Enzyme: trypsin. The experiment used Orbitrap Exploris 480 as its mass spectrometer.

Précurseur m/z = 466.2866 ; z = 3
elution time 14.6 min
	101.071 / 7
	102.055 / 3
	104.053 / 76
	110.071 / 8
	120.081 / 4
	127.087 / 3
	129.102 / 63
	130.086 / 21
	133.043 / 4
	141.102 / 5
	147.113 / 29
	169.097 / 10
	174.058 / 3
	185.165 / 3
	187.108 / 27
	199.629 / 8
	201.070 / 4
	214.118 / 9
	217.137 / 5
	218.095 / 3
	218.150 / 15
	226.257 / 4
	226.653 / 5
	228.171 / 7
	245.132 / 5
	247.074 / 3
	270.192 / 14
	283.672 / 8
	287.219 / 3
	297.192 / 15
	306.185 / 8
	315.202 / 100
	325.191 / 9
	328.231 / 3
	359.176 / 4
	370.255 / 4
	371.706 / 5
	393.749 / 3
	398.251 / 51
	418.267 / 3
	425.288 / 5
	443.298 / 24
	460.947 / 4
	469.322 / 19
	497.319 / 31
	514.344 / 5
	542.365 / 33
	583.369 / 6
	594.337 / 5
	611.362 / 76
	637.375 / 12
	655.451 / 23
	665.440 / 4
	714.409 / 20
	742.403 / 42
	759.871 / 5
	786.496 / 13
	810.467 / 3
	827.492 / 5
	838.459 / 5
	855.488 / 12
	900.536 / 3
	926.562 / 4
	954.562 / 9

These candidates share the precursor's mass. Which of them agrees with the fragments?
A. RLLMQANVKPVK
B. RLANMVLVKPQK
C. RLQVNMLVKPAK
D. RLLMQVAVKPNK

RLQVNMLVKPAK (C).

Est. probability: 99%
Peak labels: 147.113: y1, 218.150: y2, 315.202: y3, 443.298: y4, 542.365: y5, 655.451: y6, 328.231: y6++, 786.496: y7, 393.749: y7++, 900.536: y8, 270.192: b2, 398.251: b3, 199.629: b3++, 497.319: b4, 611.362: b5, 306.185: b5++, 742.403: b6, 371.706: b6++, 855.488: b7, 954.562: b8, 129.102: y1-H2O, 130.086: y1-NH3, 297.192: y3-H2O, 425.288: y4-H2O, 127.087: b2-NH3++, 594.337: b5-NH3, 838.459: b7-NH3, 370.255: a3, 469.322: a4, 583.369: a5, 714.409: a6, 827.492: a7, 926.562: a8, 141.102: int(PA-CO), 169.097: int(PA), 214.118: int(VN), 217.137: int(ML-CO), 228.171: int(VK), 245.132: int(ML), 359.176: int(NML), 101.071: imm(Q), 104.053: imm(M)